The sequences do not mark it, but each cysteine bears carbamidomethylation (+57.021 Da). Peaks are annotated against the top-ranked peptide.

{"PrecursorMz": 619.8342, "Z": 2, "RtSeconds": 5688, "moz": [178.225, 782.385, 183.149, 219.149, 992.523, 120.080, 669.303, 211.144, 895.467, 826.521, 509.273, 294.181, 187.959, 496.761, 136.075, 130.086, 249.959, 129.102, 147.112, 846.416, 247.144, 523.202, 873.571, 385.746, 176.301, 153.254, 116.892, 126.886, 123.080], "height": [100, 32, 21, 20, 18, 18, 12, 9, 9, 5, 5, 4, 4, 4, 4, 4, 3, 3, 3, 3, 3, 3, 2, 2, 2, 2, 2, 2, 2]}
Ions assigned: y1 at 147.11 | y2 at 294.18 | y5 at 509.27 | y6 at 669.30 | y7 at 782.39 | y8 at 895.47 | y9 at 992.52 | y9 2+ at 496.76 | b2 at 247.14 | y1-H2O at 129.10 | y1-NH3 at 130.09 | a2 at 219.15 | int PI-CO at 183.15 | int PI at 211.14 | imm. F at 120.08
Candidates, best first:
1) FVPILCGSAFK - 0.99
Modified residues: only the fixed ones
Chemical formula: C59H91N13O14S
Error: +0.8 ppm
Share of listed intensity explained: 55%
Bond coverage: 7 of 10
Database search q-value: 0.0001
Precursor neutral mass: 1237.654 Da
Order not fixed by the main ion series: F1-V2, G7-A9

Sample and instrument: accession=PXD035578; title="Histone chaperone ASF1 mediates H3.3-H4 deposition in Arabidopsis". Sample species: Arabidopsis thaliana. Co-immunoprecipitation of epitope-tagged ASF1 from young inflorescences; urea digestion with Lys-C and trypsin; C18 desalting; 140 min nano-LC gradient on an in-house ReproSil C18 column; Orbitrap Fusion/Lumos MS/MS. Cleavage enzyme: trypsin. The experiment used HCD for fragmentation.